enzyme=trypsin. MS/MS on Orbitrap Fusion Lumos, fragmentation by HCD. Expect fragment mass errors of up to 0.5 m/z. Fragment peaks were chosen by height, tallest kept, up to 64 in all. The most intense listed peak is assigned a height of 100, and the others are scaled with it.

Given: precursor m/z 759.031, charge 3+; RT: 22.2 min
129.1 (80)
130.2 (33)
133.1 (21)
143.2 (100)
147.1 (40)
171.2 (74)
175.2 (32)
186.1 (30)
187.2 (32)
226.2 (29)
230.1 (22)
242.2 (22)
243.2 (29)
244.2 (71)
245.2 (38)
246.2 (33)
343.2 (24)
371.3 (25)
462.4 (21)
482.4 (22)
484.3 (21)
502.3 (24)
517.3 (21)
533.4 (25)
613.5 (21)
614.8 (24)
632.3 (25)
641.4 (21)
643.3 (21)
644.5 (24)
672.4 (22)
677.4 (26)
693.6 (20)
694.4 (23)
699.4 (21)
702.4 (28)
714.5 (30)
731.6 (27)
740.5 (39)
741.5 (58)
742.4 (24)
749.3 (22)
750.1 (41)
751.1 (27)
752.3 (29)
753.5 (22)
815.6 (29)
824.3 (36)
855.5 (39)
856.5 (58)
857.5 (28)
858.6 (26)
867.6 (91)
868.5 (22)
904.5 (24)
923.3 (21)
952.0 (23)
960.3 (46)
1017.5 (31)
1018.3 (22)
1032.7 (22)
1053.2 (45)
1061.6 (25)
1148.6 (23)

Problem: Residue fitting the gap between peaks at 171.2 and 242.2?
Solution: Here the gap is 71.0, a match for alanine (A) with its residue mass of 71.0.

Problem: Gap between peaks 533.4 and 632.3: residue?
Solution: A residue mass of 99.1, that of valine (V), matches the observed gap of 98.9.

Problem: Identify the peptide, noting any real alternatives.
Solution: GLADGQSQGGQQSGKEDVASEVK (99%)

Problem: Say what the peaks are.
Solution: {"129.1": "y1-H2O", "143.2": "a2", "147.1": "y1", "171.2": "b2", "242.2": "b3", "462.4": "y4", "533.4": "y5", "632.3": "y6", "731.6": "y14^2", "740.5": "y22^3 or b8-NH3", "824.3": "y16^2", "867.6": "y17^2", "960.3": "y19^2", "1017.5": "y20^2", "1053.2": "y21^2", "1061.6": "y10", "1148.6": "y11"}